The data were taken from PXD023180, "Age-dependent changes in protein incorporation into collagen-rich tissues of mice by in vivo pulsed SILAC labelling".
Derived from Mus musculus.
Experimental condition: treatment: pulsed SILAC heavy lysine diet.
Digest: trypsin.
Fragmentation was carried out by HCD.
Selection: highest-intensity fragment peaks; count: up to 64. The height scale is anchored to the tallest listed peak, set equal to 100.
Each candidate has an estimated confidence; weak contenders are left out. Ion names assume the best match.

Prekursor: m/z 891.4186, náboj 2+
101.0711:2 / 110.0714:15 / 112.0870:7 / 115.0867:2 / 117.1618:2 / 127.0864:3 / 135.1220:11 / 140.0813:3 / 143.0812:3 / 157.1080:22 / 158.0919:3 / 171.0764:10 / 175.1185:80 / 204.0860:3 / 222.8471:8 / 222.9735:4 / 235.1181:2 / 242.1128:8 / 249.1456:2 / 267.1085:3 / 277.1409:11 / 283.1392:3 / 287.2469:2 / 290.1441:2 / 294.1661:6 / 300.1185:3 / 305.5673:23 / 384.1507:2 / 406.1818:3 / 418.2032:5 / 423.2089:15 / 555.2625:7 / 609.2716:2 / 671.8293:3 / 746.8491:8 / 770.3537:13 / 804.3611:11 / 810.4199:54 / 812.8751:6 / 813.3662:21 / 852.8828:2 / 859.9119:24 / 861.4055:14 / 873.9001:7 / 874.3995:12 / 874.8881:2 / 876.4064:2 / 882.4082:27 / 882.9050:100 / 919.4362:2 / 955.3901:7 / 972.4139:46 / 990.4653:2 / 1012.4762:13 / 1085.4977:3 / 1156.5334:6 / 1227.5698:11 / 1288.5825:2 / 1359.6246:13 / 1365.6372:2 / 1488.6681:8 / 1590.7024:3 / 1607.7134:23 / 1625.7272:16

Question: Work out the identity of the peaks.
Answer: y(1) 175.1185 | y(2) 290.1441 | y(3) 418.2032 | y(4) 555.2625 | y(7) 810.4199 | y(9) 1012.4762 | y(11) 1288.5825 | y(12) 1359.6246 | y(13) 1488.6681 | y(14) 1625.7272 | y(14)^2 813.3662 | b(2) 294.1661 | b(3) 423.2089 | b(6) 770.3537 | b(8) 972.4139 | b(9) 1085.4977 | b(10) 1156.5334 | b(11) 1227.5698 | b(13)^2 746.8491 | b(14) 1607.7134 | b(14)^2 804.3611 | y(1)-H2O 157.1080 | y(1)-NH3 158.0919 | y(5)-NH3 609.2716 | b(2)-NH3 277.1409 | b(3)-NH3 406.1818 | b(8)-NH3 955.3901 | b(14)-NH3 1590.7024 | precursor-H2O^2 882.4082 | precursor-NH3^2 882.9050 | int. AA-CO 115.0867 | int. AA 143.0812 | int. HE 267.1085 | Q immonium 101.0711 | H immonium 110.0714 | R-NH3 immonium 112.0870

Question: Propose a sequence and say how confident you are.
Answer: RHEAFESDLAAHQDR
Est. probability: 0.99

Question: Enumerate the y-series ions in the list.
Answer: y1, y2, y3, y4, y7, y9, y11, y12, y13 and y14.

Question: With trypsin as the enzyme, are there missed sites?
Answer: 1 (after R1).

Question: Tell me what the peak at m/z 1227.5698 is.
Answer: m/z 1227.5698 corresponds to b(11), i.e. the first 11 residues (RHEAFESDLAA), charge 1+.

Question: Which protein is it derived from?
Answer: Alpha-actinin-3 (Actn3, O88990), residues 449 to 463; it is shared, with other genes numbering 1.